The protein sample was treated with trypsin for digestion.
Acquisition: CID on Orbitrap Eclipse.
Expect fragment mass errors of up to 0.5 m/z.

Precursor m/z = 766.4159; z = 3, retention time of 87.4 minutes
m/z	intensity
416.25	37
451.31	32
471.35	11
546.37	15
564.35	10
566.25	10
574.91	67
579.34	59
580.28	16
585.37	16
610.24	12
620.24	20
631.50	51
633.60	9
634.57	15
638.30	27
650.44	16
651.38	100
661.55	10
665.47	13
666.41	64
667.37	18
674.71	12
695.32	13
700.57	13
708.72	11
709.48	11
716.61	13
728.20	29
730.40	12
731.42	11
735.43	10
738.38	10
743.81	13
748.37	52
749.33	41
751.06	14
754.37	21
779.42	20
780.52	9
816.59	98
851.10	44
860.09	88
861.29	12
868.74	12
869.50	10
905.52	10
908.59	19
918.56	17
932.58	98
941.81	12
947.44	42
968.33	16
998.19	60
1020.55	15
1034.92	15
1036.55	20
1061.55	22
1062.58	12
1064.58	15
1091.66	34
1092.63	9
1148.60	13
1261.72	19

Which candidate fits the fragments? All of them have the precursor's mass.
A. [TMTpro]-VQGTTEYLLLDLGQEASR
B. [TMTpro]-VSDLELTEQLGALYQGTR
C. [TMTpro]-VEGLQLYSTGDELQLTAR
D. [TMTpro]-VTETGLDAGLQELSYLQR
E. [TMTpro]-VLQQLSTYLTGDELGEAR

Answer: D ([TMTpro]-VTETGLDAGLQELSYLQR).

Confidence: 0.99
Assignments:
y3	416.25
b9^2	574.91
y4	579.34
y4 M+1	580.28
b10^2	631.50
y5	666.41
y5 M+1	667.37
b11^2	695.32
b4	735.43
b12-H2O^2	751.06
y6	779.42
y6 M+1	780.52
b13^2	816.59
b14-H2O^2	851.10
b14^2	860.09
b6	905.52
y7	908.59
b15-H2O^2	932.58
b15^2	941.81
y17^2	947.44
b16^2	998.19
b7	1020.55
y8	1036.55
b8	1091.66
b8 M+1	1092.63
b9	1148.60
b10	1261.72